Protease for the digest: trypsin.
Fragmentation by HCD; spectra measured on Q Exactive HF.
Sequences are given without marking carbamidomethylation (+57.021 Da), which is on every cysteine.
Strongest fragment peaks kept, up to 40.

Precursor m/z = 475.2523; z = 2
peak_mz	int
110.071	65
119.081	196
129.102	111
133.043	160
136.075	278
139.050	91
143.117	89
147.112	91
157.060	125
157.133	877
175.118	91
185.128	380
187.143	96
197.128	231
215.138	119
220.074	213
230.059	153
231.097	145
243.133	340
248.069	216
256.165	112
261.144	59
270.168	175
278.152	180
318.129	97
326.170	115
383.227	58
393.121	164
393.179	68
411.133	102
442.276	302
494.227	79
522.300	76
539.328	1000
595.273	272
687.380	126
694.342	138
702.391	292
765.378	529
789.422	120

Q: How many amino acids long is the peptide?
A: 9 residues.

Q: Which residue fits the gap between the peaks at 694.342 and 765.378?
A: The difference is 71.036, which corresponds to alanine (A), residue mass 71.037.

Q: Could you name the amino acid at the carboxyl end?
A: Lysine (K).

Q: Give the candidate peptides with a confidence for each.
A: AIAVTTDMK (very high, 99%)

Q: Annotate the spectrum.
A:
129.102,y1-H2O
147.112,y1
157.133,a2
185.128,b2
256.165,b3
278.152,y2
318.129,TTD internal
393.179,y3
494.227,y4
595.273,y5
694.342,y6
765.378,y7

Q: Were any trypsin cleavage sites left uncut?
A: No missed sites.

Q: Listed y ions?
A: y1, y2, y3, y4, y5, y6 and y7.